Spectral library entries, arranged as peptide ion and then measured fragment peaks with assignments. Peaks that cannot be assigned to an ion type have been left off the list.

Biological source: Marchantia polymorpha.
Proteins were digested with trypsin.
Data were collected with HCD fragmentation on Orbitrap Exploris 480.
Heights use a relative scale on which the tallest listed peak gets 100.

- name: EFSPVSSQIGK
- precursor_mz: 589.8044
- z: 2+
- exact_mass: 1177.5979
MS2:
619.339 | 100 [y6] / 249.123 | 94 [a2] / 815.460 | 79 [y8] / 169.133 | 63 [int PV-CO] / 408.234 | 57 [y8++] /
718.408 | 40 [y7] / 902.492 | 38 [y9] / 204.134 | 33 [y2] / 277.118 | 25 [b2] / 120.081 | 23 [Imm-F] /
259.107 | 22 [b2-H2O] / 532.307 | 21 [y5] / 197.128 | 20 [int PV] / 317.218 | 19 [y3] / 346.139 | 17 [b3-H2O] /
499.250 | 15 [int PVSSQ] / 284.160 | 15 [int SPV] / 157.097 | 14 [int SP-CO] / 612.334 | 14 [int PVSSQI] / 129.102 | 13 [y1-H2O] /
185.092 | 13 [int SP] / 303.129 | 12 [int SSQ] / 147.113 | 12 [y1] / 266.149 | 8 [int SPV-H2O] / 416.213 | 7 [int SSQI] /
445.276 | 7 [y4] / 442.745 | 6 [y9-H2O++] / 216.097 | 5 [int SQ] / 428.249 | 5 [y4-NH3] / 371.191 | 5 [int SPVS] /
130.086 | 5 [y1-NH3] / 451.749 | 5 [y9++] / 797.448 | 5 [y8-H2O] / 235.107 | 4 [int FS] / 186.123 | 4 [y2-H2O] /
515.283 | 4 [y5-NH3] / 364.150 | 4 [b3] / 187.107 | 3 [y2-NH3] / 542.257 | 3 [b5-H2O] / 601.329 | 3 [y6-H2O] /
884.478 | 3 [y9-H2O] / 285.119 | 3 [int SSQ-H2O] / 443.190 | 3 [b4-H2O] / 399.229 | 3 [y8-H2O++] / 167.081 | 3 [int SP-H2O] /
207.112 | 3 [int FS-CO] / 427.266 | 2 [y4-H2O] / 798.441 | 2 [y8-NH3] / 402.198 | 2 [int VSSQ]
Confidence: confident, 99%

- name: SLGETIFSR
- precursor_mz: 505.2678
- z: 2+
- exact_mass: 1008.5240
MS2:
173.128 | 100 [a2] / 809.414 | 85 [y7] / 201.123 | 34 [b2] / 623.350 | 24 [y5] / 409.219 | 13 [y3] /
522.302 | 8 [y4] / 752.392 | 8 [y6] / 791.403 | 7 [y7-H2O] / 175.119 | 7 [y1] / 258.144 | 6 [b3] /
392.191 | 5 [y3-NH3] / 120.081 | 5 [Imm-F] / 187.071 | 4 [int GE] / 262.151 | 4 [y2] / 288.119 | 3 [int GET] /
215.139 | 3 [int TI] / 270.108 | 3 [int GET-H2O] / 245.124 | 2 [y2-NH3] / 159.076 | 2 [int GE-CO] / 171.112 | 2 [int LG] /
734.380 | 2 [y6-H2O] / 187.144 | 2 [int TI-CO] / 401.202 | 2 [int LGET] / 143.118 | 1 [int LG-CO] / 158.092 | 1 [y1-NH3] /
230.150 | 1 [a3] / 183.112 | 1 [b2-H2O] / 235.107 | 1 [int FS] / 396.206 | 1 [y7-H2O++]
Confidence: confident, 99%

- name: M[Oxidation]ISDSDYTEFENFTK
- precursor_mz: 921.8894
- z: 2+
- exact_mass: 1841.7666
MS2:
233.131 | 100 [a2] / 1582.652 | 33 [y13] / 261.126 | 26 [b2] / 1015.470 | 19 [y8] / 785.381 | 17 [y6] /
509.271 | 16 [y4] / 1178.534 | 14 [y9] / 1380.590 | 13 [y11] / 348.158 | 11 [b3] / 638.313 | 10 [y5] /
1495.620 | 10 [y12] / 914.424 | 9 [y7] / 1293.560 | 9 [y10] / 248.160 | 8 [y2] / 395.229 | 7 [y3] /
120.081 | 7 [Imm-F] / 129.102 | 6 [y1-H2O] / 197.128 | 6 [b2-CH4SO] / 1564.647 | 6 [y13-H2O] / 284.160 | 6 [b3-CH4SO] /
147.113 | 5 [y1] / 136.075 | 5 [Imm-Y] / 463.185 | 5 [b4] / 391.160 | 4 [int FEN] / 203.066 | 3 [int SD] /
405.125 | 3 [int SDSD] / 620.303 | 3 [y5-H2O] / 492.245 | 3 [y4-NH3] / 130.086 | 2 [y1-NH3] / 665.246 | 2 [b6] /
290.098 | 2 [int SDS] / 1695.739 | 2 [y14] / 1160.523 | 2 [y9-H2O] / 1477.614 | 2 [y12-H2O] / 399.187 | 2 [b4-CH4SO] /
231.097 | 2 [int TE] / 889.886 | 2 [parent-CH4SO++] / 277.118 | 2 [int EF] / 262.117 | 2 [int NF] / 330.148 | 2 [b3-H2O] /
550.218 | 2 [b5] / 318.092 | 2 [int DSD] / 345.155 | 2 [int NFT-H2O] / 896.417 | 2 [y7-H2O] / 201.123 | 1 [int IS] /
378.166 | 1 [int TEF] / 445.177 | 1 [b4-H2O] / 244.092 | 1 [int EN] / 363.165 | 1 [int NFT] / 997.466 | 1 [y8-H2O] /
507.208 | 1 [int TEFE]
Confidence: confident, 99%

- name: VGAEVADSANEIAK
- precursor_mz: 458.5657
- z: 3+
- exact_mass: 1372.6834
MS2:
357.176 | 100 [b4] / 129.102 | 67 [a2] / 574.319 | 60 [y5] / 147.113 | 59 [y1] / 218.150 | 51 [y2] /
258.108 | 50 [int GAE] / 329.181 | 38 [a4] / 645.355 | 35 [y6] / 228.134 | 34 [b3] / 130.086 | 33 [y1-NH3] /
732.389 | 33 [y7] / 157.097 | 31 [b2] / 456.244 | 29 [b5] / 847.418 | 28 [y8] / 331.233 | 26 [y3] /
201.123 | 24 [y2-NH3] / 428.214 | 23 [int ANEI] / 428.250 | 21 [a5] / 339.165 | 20 [b4-H2O] / 460.277 | 18 [y4] /
200.139 | 15 [a3] / 315.129 | 15 [int ANE] / 300.155 | 15 [int AEV] / 557.292 | 14 [y5-NH3] / 402.161 | 14 [int SANE] /
918.451 | 12 [y9] / 829.404 | 11 [y8-H2O] / 900.442 | 11 [y9-H2O] / 642.308 | 9 [b7]
Confidence: confident, 99%

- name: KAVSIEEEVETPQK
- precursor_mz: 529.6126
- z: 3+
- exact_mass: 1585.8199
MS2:
372.223 | 100 [y3] / 602.312 | 46 [y5] / 701.381 | 40 [y6] / 473.271 | 39 [y4] / 499.322 | 38 [b5] /
886.449 | 37 [b8] / 226.118 | 34 [int PQ] / 757.407 | 32 [b7] / 628.364 | 28 [b6] / 584.302 | 24 [y5-H2O] /
241.081 | 21 [int EE-H2O] / 129.102 | 19 [y1-H2O] / 386.238 | 17 [b4] / 830.423 | 17 [y7] / 259.092 | 16 [int EE] /
299.207 | 16 [b3] / 201.123 | 15 [int SI] / 481.311 | 14 [b5-H2O] / 147.112 | 14 [y1] / 258.144 | 14 [y2-NH3] /
159.112 | 11 [int VS-CO] / 471.328 | 10 [a5] / 368.228 | 10 [b4-H2O] / 812.413 | 9 [y7-H2O] / 275.170 | 9 [y2] /
959.463 | 9 [y8] / 229.118 | 9 [int EV] / 183.112 | 8 [b2-NH3] / 868.439 | 8 [b8-H2O] / 213.086 | 7 [int ET-H2O] /
130.086 | 7 [y1-NH3] / 455.260 | 7 [y4-H2O] / 173.128 | 7 [int SI-CO] / 231.097 | 7 [int ET] / 354.212 | 7 [y3-H2O] /
610.354 | 6 [b6-H2O] / 281.196 | 6 [b3-H2O] / 739.397 | 6 [b7-H2O] / 312.155 | 5 [int SIE-H2O] / 683.369 | 5 [y6-H2O] /
198.123 | 5 [int PQ-CO] / 171.112 | 5 [int AV] / 282.181 | 5 [b3-NH3] / 330.165 | 5 [int SIE] / 187.107 | 5 [int VS] /
257.160 | 4 [y2-H2O] / 858.452 | 4 [a8] / 729.407 | 4 [a7] / 600.370 | 4 [a6] / 355.196 | 4 [y3-NH3] /
985.521 | 4 [b9] / 342.188 | 4 [y6-H2O++] / 200.139 | 3 [b2] / 941.454 | 3 [y8-H2O]
Confidence: confident, 99%